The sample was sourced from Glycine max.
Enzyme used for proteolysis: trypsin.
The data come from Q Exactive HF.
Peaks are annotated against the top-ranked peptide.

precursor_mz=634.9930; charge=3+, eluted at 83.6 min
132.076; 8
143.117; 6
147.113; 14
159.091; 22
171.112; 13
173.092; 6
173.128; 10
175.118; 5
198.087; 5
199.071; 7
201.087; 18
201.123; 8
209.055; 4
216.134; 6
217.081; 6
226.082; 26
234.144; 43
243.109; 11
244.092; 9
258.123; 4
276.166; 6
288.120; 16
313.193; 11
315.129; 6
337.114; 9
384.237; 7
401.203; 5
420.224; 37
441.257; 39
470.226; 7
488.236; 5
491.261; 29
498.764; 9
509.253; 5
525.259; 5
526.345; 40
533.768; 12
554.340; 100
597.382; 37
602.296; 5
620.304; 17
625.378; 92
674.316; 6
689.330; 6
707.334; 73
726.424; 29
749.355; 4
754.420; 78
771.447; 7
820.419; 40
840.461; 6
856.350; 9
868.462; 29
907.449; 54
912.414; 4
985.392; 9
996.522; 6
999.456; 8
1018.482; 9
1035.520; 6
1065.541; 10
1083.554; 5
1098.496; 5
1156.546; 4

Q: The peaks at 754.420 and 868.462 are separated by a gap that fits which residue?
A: Gap: 114.042 | Match: asparagine (N) | Residue mass: 114.043

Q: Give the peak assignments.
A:
m/z 147.113: y1
m/z 234.144: y2
m/z 420.224: y3
m/z 491.261: y4
m/z 620.304: y5
m/z 707.334: y6
m/z 820.419: y7
m/z 907.449: y8
m/z 384.237: b4
m/z 441.257: b5
m/z 554.340: b6
m/z 625.378: b7
m/z 754.420: b8
m/z 868.462: b9
m/z 996.522: b10
m/z 498.764: b10++
m/z 1083.554: b11
m/z 216.134: y2-H2O
m/z 602.296: y5-H2O
m/z 689.330: y6-H2O
m/z 1018.482: y9-NH3
m/z 509.253: y9-H2O++
m/z 1065.541: b11-H2O
m/z 533.768: b11-NH3++
m/z 526.345: a6
m/z 597.382: a7
m/z 726.424: a8
m/z 143.117: internal GL-CO
m/z 171.112: internal GL
m/z 173.092: internal AE-CO
m/z 173.128: internal SL-CO
m/z 199.071: internal SE-H2O
m/z 201.087: internal AE
m/z 201.123: internal SL
m/z 217.081: internal SE
m/z 226.082: internal EN-H2O
m/z 243.109: internal NQ
m/z 244.092: internal EN
m/z 258.123: internal AW
m/z 288.120: internal SEA
m/z 315.129: internal AEN
m/z 401.203: internal LSEA
m/z 159.091: immonium W

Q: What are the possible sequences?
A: RVGAGLAENQSLSEAWSK
Confidence in the match: 0.99
Could also be: none close

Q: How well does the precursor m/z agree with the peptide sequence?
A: Calculated m/z 634.9938 implies an error of -1.2 ppm.

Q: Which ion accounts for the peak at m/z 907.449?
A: It is y8 at m/z 907.449: the last 8 residues (SLSEAWSK), charge 1+.

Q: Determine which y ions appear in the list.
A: y1, y2, y3, y4, y5, y6, y7 and y8.